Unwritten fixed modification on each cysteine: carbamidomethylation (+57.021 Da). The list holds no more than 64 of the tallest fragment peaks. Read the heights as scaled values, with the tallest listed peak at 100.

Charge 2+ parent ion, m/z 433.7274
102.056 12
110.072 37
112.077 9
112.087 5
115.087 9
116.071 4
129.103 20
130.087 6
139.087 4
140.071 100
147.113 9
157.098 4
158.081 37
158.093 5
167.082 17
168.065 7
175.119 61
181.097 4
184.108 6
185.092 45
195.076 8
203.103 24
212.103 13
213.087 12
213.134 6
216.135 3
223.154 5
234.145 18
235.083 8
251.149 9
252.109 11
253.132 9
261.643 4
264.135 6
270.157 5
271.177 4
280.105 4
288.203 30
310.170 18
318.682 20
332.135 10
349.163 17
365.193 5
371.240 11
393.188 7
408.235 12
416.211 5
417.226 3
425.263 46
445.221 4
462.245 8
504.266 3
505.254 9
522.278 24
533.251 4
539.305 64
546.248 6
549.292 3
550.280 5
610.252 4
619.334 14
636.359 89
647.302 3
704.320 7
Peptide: ETPNHLR, secure
Modified residues: none; Calculated monoisotopic mass: 865.4406 Da; Share of listed intensity explained: 57%; Bond coverage: 5 of 6; Source protein: BcDNA.GH08860 (Tps1, Q9Y119); Species: Drosophila melanogaster; Residues the ladder does not order: E1-T2
Peak identities: 102.056 = a1; 110.072 = imm(H); 112.087 = imm(R-NH3); 158.093 = y1-NH3; 175.119 = y1; 184.108 = internal PN-CO; 203.103 = a2; 212.103 = internal PN; 213.087 = b2-H2O; 223.154 = internal HL-CO; 251.149 = internal HL; 252.109 = internal NH; 261.643 = y4-NH3(2+); 270.157 = y4(2+); 271.177 = y2-NH3; 288.203 = y2; 310.170 = y5-NH3(2+); 318.682 = y5(2+); 349.163 = internal PNH; 365.193 = internal NHL; 408.235 = y3-NH3; 425.263 = y3; 462.245 = internal PNHL; 522.278 = y4-NH3; 539.305 = y4; 619.334 = y5-NH3; 636.359 = y5

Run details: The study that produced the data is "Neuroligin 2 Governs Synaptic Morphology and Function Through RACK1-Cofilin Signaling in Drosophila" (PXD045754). This one is from Drosophila melanogaster. Pull-down of protein complexes from Drosophila adult head lysates with GFP-Trap agarose or GST antibody plus Protein A/G agarose; trypsin digestion; LC-MS/MS on Q Exactive; searched against UniProt Drosophila proteins. The sample: extract: affinity pull-down. Protease for the digest: trypsin. Acquisition: HCD on Q Exactive.